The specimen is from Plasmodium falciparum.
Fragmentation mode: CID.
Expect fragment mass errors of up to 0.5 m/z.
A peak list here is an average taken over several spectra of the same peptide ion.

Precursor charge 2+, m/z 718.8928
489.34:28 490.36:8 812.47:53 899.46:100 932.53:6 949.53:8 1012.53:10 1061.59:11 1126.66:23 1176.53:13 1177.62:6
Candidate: YFNISPLIIDNK
ID confidence: 0.99
Mods: none; Elemental formula: C68H105N15O19; Explained intensity: 95%; Stretches of unproven order: Y1-F2, P6-I8, N11-K12
Matched peaks:
m/z 489.34: y4
m/z 812.47: y7
m/z 899.46: y8
m/z 1012.53: y9
m/z 1126.66: y10
m/z 1061.59: b9
m/z 1176.53: b10
m/z 490.36: y4 13C
m/z 1177.62: b10 13C